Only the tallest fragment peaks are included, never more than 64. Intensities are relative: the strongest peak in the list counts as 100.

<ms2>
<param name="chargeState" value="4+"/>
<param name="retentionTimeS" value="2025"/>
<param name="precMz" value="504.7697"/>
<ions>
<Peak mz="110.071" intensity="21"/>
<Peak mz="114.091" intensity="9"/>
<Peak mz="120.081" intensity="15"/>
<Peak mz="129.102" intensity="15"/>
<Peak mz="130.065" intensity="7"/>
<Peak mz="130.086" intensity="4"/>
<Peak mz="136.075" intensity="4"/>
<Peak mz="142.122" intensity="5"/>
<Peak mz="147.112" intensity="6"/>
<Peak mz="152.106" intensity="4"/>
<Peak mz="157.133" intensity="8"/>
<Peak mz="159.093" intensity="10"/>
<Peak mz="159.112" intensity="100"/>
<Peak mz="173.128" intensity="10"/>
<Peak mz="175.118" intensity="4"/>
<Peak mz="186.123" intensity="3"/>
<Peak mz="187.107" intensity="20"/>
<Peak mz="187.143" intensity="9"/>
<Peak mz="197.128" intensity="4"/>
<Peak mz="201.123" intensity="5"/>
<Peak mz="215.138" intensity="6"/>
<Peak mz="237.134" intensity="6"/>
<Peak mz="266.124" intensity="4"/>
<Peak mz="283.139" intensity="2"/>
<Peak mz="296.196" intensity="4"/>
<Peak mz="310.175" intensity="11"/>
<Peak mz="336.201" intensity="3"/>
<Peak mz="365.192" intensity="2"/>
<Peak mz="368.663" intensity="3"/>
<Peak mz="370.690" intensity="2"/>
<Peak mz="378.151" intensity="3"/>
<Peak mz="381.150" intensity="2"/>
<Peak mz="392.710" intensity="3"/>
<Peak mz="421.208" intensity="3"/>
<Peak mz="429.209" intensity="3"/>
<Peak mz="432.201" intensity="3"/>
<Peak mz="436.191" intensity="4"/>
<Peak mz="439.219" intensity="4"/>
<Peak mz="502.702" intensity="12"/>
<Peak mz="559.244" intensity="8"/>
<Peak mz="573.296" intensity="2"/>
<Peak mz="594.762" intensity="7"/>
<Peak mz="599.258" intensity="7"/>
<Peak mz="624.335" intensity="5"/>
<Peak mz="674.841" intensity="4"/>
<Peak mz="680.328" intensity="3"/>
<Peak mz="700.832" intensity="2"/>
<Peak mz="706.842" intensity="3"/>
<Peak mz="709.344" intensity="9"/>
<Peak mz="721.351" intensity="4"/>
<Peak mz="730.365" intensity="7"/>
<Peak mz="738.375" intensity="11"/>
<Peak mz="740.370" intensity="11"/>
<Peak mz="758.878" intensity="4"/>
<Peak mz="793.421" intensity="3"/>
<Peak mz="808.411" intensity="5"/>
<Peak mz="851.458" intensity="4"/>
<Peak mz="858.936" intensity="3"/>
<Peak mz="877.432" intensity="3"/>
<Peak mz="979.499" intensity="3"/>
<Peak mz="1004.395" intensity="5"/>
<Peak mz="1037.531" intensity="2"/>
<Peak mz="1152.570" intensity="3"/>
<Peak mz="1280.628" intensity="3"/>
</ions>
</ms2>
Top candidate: SVLTVVHQDWLNGKEYK (99%)
Molecular formula: C92H142N24O27; Calculated mass: 2015.0476 Da; Explained intensity: 67%; Protein: Immunoglobulin heavy constant gamma 2 (IGHG2, P01859); Organism: Homo sapiens
What each peak is: 110.071 [imm H] | 129.102 [y1-H2O] | 130.086 [y1-NH3] | 136.075 [imm Y] | 147.112 [y1] | 159.093 [imm W] | 159.112 [a2] | 173.128 [TV-CO internal] | 186.123 [GK internal] | 187.107 [b2] | 187.143 [LT-CO internal] | 197.128 [LT-H2O internal] | 201.123 [TV internal] | 215.138 [LT internal] | 237.134 [VH internal] | 266.124 [HQ internal] | 310.175 [y2] | 336.201 [VVH internal] | 365.192 [VHQ internal] | 381.150 [HQD internal] | 421.208 [y3-H2O] | 429.209 [NGKE internal] | 439.219 [y3] | 624.335 [y5] | 700.832 [y11-NH3²⁺] | 709.344 [y11²⁺] | 721.351 [y6-NH3] | 738.375 [y6] | 758.878 [y12²⁺] | 808.411 [y13²⁺] | 851.458 [y7] | 858.936 [y14²⁺] | 1037.531 [y8] | 1152.570 [y9] | 1280.628 [y10]

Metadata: Species sampled: Homo sapiens. Recorded for this sample: material: urine; clinical group: healthy; extract: protein fraction (ultrafiltration retentate, digested); fraction: fraction 7-9; method: LC-MS/MS, Q Exactive. The data were collected using HCD fragmentation.